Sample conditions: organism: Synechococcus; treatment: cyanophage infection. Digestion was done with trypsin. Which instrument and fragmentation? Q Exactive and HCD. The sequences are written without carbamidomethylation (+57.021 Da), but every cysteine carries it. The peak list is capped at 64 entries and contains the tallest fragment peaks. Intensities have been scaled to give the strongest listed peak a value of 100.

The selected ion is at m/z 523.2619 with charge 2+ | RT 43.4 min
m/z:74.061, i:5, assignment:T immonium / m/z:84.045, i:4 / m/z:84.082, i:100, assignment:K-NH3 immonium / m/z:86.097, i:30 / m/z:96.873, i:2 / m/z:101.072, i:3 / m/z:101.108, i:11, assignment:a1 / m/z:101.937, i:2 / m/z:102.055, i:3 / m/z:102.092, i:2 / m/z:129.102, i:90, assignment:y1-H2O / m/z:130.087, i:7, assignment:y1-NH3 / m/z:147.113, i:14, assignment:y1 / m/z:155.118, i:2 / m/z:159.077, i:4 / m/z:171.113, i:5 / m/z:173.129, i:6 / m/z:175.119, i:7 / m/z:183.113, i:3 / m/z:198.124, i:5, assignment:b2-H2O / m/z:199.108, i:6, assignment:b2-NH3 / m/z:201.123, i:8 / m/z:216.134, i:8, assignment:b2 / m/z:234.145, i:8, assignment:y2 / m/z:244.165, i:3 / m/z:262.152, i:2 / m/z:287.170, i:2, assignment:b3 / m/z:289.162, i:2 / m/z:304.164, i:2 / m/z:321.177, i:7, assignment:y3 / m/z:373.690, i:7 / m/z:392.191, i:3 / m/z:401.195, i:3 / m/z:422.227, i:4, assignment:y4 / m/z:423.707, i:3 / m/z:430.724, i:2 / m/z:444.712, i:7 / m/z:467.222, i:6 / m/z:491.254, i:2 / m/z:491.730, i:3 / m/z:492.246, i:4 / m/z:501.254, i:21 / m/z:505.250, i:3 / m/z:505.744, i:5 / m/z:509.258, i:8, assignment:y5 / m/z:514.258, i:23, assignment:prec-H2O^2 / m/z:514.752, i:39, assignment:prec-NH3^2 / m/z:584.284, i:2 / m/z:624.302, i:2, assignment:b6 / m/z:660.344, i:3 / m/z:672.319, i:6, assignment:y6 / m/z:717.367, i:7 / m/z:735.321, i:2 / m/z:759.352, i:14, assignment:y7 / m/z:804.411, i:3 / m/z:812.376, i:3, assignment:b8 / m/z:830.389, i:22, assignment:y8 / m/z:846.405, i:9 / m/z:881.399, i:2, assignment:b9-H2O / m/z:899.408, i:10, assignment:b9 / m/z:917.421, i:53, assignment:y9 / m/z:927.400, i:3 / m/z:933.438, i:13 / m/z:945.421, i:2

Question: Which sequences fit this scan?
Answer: KSASYSTSSK
Certainty: 0.99

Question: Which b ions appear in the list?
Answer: b2, b3, b6, b8 and b9.